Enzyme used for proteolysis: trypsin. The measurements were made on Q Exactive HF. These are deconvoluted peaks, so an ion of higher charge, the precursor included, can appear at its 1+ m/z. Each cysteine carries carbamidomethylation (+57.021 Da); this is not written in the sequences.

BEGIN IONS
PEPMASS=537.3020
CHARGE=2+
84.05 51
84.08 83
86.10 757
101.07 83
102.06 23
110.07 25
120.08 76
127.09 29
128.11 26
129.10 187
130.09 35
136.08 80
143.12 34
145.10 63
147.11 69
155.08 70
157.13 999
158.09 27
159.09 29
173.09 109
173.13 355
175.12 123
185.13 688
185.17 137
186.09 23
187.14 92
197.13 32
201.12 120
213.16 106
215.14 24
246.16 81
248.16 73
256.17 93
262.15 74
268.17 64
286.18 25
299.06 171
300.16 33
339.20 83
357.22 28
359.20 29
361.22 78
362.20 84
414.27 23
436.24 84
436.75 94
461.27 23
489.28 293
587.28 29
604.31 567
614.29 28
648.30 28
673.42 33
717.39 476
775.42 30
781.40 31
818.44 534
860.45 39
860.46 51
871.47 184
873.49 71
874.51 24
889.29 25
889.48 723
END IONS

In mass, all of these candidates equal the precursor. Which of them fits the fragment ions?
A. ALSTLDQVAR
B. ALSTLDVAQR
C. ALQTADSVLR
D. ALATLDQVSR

D. Matching b and y ions: 4 for A, 3 for B, 3 for C and 12 for D.

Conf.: 0.99
Matched peaks: 175.12 y1 | 262.15 y2 | 361.22 y3 | 489.28 y4 | 604.31 y5 | 717.39 y6 | 359.20 y6^2+ | 818.44 y7 | 889.48 y8 | 185.13 b2 | 256.17 b3 | 357.22 b4 | 158.09 y1-17 | 587.28 y5-17 | 871.47 y8-18 | 436.24 y8-18^2+ | 339.20 b4-18 | 157.13 a2 | 145.10 int(AT-28) | 155.08 int(AT-18) | 173.09 int(AT) | 187.14 int(TL-28) | 197.13 int(TL-18) | 215.14 int(TL) | 268.17 int(LAT-18) | 286.18 int(LAT) | 84.05 immonium Q-17 | 86.10 immonium L/I | 101.07 immonium Q